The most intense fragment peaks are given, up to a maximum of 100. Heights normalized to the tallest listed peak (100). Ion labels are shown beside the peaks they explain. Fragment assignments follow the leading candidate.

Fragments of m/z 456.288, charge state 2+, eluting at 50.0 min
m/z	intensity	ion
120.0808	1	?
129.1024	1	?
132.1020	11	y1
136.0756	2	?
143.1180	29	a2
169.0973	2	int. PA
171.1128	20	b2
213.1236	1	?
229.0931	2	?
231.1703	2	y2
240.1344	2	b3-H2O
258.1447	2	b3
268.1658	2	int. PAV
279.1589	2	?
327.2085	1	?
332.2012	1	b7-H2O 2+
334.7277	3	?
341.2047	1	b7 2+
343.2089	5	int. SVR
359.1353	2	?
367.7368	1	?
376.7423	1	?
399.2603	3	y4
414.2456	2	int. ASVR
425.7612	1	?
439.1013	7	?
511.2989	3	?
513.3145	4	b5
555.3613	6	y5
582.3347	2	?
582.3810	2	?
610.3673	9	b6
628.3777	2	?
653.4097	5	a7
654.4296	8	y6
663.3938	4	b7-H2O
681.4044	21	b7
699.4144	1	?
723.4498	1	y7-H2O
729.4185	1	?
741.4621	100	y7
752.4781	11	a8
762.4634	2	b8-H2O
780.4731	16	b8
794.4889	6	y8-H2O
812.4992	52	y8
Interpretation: VASVRPAVL
Match confidence: almost certain, 99%
Modified residues: none
Molecular formula: C41H74N12O11
Explained intensity: 90%
Bonds covered: 8 of 8
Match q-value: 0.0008
Protein match: Aldo-keto reductase family 1 member A1 (AKR1A1, P14550)
Protein positions: 175-183
Taxon: Homo sapiens
Precursor neutral mass: 910.561 Da

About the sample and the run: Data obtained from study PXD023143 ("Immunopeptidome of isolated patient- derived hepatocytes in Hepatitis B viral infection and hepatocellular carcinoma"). Sampled organism(s): Homo sapiens. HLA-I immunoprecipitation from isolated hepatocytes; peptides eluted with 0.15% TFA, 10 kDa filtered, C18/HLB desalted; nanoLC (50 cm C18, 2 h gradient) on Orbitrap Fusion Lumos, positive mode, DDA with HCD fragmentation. Experimental condition: extract: HLA-I bound peptides (immunoprecipitation). There was no protease digestion in this experiment. Mass spectrometer Orbitrap Fusion Lumos, fragmentation HCD.